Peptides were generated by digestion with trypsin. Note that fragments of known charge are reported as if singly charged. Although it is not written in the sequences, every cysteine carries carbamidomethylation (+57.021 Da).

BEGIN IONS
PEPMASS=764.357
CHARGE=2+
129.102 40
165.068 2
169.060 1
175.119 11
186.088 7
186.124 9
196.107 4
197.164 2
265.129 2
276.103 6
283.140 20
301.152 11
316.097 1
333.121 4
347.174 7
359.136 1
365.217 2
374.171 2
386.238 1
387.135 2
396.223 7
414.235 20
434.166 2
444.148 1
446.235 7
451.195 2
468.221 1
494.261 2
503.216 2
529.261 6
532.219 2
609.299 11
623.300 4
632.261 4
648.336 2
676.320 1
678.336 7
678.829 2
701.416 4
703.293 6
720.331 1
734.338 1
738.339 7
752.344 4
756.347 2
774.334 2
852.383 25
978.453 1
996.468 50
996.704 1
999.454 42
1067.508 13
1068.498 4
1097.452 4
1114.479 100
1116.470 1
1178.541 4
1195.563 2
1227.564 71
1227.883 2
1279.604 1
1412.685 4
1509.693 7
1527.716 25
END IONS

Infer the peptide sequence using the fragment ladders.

The precursor ion at m/z 764.357 carries charge 2+, so its neutral mass is 1526.699 Da.

y ladder from the C-terminus, baseline water + proton = 19.018:
y1 175.119: +156.101 = R
y? 446.235: +271.116 = a gap consistent with D + R
y? 609.299: +163.064 = Y
y? 738.339: +129.040 = E
y? 852.383: +114.044 = N
y? 999.454: +147.071 = F
y? 1114.479: +115.025 = D
y? 1227.564: +113.085 = L/I
y? 1412.685: +185.121 = a gap consistent with G + K
Interval from the last y ion to the full peptide (MH+): 115.02 = D

Reading from the N-terminal end, the b series starts at a proton (1.007):
b? 301.152: +300.145 = a gap, left open
b? 414.235: +113.083 = L/I
b? 529.261: +115.026 = D

The steps fix D{185.121}LDFNEY{271.116}R, where a mass stands for residues that they leave open. Any L could be I.

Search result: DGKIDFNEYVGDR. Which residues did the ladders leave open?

The gap of 185.121 is GK, calculated 185.116.
The gap of 271.116 is VGD, calculated 271.117.
Total: 1526.700 Da calculated, 1526.699 Da from the precursor.

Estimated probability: 0.99
Identified fragments: 175.12 y1, 186.12 int. GK, 283.14 b3-H2O, 301.15 b3, 386.24 a4, 396.22 b4-H2O, 414.24 b4, 446.24 y4, 529.26 b5, 609.30 y5, 678.34 y11^2, 720.33 y6-H2O, 738.34 y6, 852.38 y7, 999.45 y8, 1097.45 y9-NH3, 1114.48 y9, 1227.56 y10, 1412.69 y12, 1527.72 precursor